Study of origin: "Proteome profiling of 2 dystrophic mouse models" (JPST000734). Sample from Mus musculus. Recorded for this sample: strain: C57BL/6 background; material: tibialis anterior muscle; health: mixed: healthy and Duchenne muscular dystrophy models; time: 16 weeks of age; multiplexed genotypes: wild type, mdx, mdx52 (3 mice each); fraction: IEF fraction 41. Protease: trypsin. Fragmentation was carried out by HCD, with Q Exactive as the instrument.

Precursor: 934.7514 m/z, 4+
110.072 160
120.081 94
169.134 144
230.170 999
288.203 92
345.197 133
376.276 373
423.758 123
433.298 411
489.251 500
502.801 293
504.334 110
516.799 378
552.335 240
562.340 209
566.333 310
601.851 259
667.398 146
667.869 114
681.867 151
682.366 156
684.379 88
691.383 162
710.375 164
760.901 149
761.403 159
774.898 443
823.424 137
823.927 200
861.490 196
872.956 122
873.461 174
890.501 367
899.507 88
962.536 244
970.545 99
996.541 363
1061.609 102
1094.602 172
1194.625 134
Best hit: [+229.1629]-GSDK[+229.1629]WVAC[+57.0215]GEPVPDTK[+229.1629]MEVTGLEEGK[+229.1629] - 99%
Mass error: +2.5 ppm
Share of listed intensity explained: 75%
Backbone bonds with an ion: 18 of 25
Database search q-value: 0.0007
Source protein: Titin (Ttn, A2ASS6)
Residues: 15419-15444
Protein's organism: Mus musculus
Order not shown by the fragments: G1-D3, P13-D14, T15-E18, G21-L22
Fragment ions:
230.170  tag ion
376.276  y_1+
423.758  b_4++
433.298  y_2+
489.251  b_3+
516.799  b_5++
562.340  y_3+
566.333  b_6++
601.851  b_7++
681.867  b_8++
682.366  b_8++ M+1
691.383  y_4+
710.375  b_9++
774.898  b_10++
823.424  b_11++
823.927  b_11++ M+1
861.490  y_6+
872.956  b_12++
873.461  b_12++ M+1
890.501  y_12++
962.536  y_7+
996.541  y_14++
1061.609  y_8+
1094.602  y_16++